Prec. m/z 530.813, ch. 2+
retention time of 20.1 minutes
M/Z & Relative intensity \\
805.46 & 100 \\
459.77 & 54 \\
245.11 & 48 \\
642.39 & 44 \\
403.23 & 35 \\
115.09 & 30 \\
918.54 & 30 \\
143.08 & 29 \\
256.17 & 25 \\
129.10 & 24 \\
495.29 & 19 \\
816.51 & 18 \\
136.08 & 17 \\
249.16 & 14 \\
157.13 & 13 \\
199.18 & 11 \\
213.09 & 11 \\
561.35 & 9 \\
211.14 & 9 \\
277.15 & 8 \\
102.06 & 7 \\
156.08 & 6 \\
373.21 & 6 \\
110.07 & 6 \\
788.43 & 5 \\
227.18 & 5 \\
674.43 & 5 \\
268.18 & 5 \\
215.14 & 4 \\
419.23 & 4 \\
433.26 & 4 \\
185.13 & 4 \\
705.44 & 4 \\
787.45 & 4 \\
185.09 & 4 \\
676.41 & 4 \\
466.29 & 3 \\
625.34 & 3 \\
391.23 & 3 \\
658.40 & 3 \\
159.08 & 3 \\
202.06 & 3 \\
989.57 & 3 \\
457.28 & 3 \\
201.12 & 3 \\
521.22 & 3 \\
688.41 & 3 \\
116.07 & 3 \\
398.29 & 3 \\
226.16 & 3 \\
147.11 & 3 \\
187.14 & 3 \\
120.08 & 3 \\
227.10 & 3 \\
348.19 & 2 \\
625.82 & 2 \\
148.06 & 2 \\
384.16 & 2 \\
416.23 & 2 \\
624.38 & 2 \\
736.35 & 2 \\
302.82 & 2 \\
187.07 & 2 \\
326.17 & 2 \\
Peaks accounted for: 102.06 is imm(E); 115.09 is a2; 136.08 is imm(Y); 143.08 is b2; 148.06 is y1; 157.13 is int AL-28; 185.13 is int AL; 226.16 is int KP; 227.10 is y2-18; 245.11 is y2; 249.16 is int LY-28; 256.17 is b3; 277.15 is int LY; 348.19 is int ALY; 373.21 is y3; 391.23 is a4; 398.29 is int LRK; 403.23 is y6^2+; 419.23 is b4; 433.26 is int YLR; 457.28 is b8^2+; 459.77 is y7^2+; 495.29 is y8^2+; 561.35 is int YLRK; 624.38 is y5-18; 642.39 is y5; 688.41 is b6; 787.45 is y6-18; 788.43 is y6-17; 805.46 is y6; 816.51 is b7; 918.54 is y7; 989.57 is y8
Candidate: AALYLRKPE, secure, 99%
Elemental formula: C49H81N13O13 | Calculated monoisotopic mass: 1059.6077 Da | Bond coverage: 7 of 8 | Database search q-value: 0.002 | Neutral mass: 1059.611 Da | Order taken from the database: L5-R6

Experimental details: Sample origin: Siniperca chuatsi. Experimental condition: material: fermented fish (Chouguiyu); treatment: spontaneous fermentation; time: 8 days fermentation; extract: peptide extract (0.01 M HCl, ethanol deproteinised). The peptides were not produced by a protease digestion step. Which instrument and fragmentation? Q Exactive HF and HCD.